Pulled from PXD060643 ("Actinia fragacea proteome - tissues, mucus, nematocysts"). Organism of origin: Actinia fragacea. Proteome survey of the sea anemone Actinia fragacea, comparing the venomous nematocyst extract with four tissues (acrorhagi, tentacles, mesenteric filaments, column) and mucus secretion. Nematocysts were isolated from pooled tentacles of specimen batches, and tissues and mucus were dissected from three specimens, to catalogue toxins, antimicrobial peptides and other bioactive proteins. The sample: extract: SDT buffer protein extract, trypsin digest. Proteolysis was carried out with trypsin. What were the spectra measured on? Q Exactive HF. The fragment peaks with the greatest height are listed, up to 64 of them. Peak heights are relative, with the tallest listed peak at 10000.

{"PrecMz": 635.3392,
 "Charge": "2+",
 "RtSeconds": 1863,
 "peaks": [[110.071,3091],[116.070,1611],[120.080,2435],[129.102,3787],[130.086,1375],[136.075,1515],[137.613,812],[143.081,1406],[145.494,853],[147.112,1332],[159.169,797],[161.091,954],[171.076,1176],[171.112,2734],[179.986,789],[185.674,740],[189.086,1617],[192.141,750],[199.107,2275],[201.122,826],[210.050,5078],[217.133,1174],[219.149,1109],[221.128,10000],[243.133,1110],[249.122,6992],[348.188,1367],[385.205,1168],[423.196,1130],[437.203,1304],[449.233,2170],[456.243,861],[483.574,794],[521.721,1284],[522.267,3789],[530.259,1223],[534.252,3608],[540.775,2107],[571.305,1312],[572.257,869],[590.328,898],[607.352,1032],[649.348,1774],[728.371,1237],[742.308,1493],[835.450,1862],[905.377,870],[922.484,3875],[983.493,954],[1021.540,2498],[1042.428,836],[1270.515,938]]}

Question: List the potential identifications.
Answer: TFVSSVTVTSNK
Estimated probability: 99%
Other possibilities: none found

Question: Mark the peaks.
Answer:
| m/z | ion |
|---|---|
| 147.112 | y1 |
| 449.233 | y4 |
| 649.348 | y6 |
| 835.450 | y8 |
| 1021.540 | y10 |
| 249.122 | b2 |
| 348.188 | b3 |
| 922.484 | b9 |
| 129.102 | y1-H2O |
| 130.086 | y1-NH3 |
| 221.128 | a2 |
| 120.080 | F immonium |

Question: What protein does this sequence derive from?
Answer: Uncharacterized protein LOC116303040 (LOC116303040, A0A6P8INE8, Actinia tenebrosa), residues 794 to 805.

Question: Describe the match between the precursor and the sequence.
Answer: Against the calculated m/z of 635.3379, the error is +2.1 ppm.

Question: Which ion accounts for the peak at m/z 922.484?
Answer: The ion at m/z 922.484 is b9, corresponding to the first 9 residues (TFVSSVTVT), charge 1+.